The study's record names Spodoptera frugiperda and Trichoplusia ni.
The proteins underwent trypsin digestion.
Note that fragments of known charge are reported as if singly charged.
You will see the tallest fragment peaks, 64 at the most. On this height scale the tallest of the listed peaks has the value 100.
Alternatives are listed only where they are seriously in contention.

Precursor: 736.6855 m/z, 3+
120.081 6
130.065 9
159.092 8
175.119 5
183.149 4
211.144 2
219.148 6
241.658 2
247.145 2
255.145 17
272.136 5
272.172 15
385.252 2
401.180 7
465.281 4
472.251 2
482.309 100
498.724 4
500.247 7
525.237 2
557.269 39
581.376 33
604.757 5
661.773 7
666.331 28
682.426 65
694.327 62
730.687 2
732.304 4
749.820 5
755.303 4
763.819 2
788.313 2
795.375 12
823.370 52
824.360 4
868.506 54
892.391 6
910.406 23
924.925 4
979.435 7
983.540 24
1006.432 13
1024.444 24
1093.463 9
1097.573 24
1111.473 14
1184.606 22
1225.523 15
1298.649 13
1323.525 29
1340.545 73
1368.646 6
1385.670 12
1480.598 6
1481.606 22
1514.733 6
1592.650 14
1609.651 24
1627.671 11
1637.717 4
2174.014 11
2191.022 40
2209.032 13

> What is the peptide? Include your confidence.
RDEVGHESNSNDWTVPLPR - almost certain

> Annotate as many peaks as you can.
m/z 159.09: Imm-W
m/z 175.12: y1
m/z 183.15: int(PL-CO)
m/z 211.14: int(PL)
m/z 241.66: y4 2+
m/z 255.15: y2-NH3
m/z 272.14: b2
m/z 272.17: y2
m/z 385.25: y3
m/z 401.18: b3
m/z 465.28: y4-NH3
m/z 472.25: a4
m/z 482.31: y4
m/z 500.25: b4
m/z 557.27: b5
m/z 581.38: y5
m/z 604.76: b11-NH3 2+
m/z 661.77: b12-H2O 2+
m/z 666.33: a6
m/z 682.43: y6
m/z 694.33: b6
m/z 730.69: precursor-H2O 3+
m/z 755.30: b13-NH3 2+
m/z 763.82: b13 2+
m/z 795.38: a7
m/z 823.37: b7
m/z 868.51: y7
m/z 892.39: b8-H2O
m/z 910.41: b8
m/z 983.54: y8
m/z 1006.43: b9-H2O
m/z 1024.44: b9
m/z 1093.46: b10-H2O
m/z 1097.57: y9
m/z 1111.47: b10
m/z 1184.61: y10
m/z 1225.52: b11
m/z 1298.65: y11
m/z 1323.53: b12-NH3
m/z 1340.55: b12
m/z 1368.65: y12-NH3
m/z 1385.67: y12
m/z 1514.73: y13
m/z 1609.65: b14-H2O
m/z 1627.67: b14

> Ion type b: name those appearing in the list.
b2, b3, b4, b5, b6, b7, b8, b9, b10, b11, b12, b13 and b14.

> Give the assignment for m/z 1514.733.
It is y13 at m/z 1514.733: the last 13 residues (ESNSNDWTVPLPR), charge 1+.